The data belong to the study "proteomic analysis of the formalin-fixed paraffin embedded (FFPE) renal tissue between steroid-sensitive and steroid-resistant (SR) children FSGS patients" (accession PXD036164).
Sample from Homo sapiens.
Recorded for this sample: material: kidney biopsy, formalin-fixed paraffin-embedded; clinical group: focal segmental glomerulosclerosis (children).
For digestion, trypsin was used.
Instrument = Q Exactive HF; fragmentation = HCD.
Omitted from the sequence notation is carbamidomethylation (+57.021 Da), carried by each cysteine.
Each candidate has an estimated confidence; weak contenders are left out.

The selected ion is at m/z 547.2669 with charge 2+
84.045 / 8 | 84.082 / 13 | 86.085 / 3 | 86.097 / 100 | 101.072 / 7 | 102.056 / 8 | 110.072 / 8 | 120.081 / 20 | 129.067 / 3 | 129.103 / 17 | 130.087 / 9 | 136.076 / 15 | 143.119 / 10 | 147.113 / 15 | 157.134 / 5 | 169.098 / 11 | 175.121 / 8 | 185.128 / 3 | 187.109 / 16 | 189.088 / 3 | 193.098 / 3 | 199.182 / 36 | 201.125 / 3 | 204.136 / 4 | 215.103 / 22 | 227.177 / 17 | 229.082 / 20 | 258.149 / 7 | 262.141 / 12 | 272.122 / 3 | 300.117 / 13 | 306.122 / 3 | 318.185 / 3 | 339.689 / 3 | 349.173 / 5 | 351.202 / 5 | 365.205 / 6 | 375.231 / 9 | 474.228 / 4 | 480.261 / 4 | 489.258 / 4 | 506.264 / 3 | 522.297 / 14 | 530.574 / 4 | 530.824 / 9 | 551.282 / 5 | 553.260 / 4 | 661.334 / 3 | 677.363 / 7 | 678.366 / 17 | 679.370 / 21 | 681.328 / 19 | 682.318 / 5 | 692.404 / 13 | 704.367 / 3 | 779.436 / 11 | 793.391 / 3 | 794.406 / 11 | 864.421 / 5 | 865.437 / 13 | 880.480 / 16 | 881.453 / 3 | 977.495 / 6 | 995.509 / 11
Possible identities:
1. [+27.9949]-EAALGAGFSDK - 90%
Modifications: formylation on the N-terminus
Precursor mass error: +9.6 ppm
Bond coverage: 7 of 10
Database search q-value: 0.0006
Source protein: Trifunctional enzyme subunit beta, mitochondrial (HADHB, P55084)
Protein positions: 118-128
Taxon: Homo sapiens
Stretches of unproven order: E1-A2, G5-A6, G7-F8
What each peak is:
* 84.05 = Imm-E-H2O
* 84.08 = Imm-K-NH3
* 86.10 = Imm-L/I
* 102.06 = Imm-E
* 120.08 = Imm-F
* 129.10 = y1-H2O
* 130.09 = y1-NH3
* 147.11 = y1
* 229.08 = b2
* 262.14 = y2
* 272.12 = a3
* 300.12 = b3
* 349.17 = y3
* 553.26 = y5
* 681.33 = y7
* 794.41 = y8
* 865.44 = y9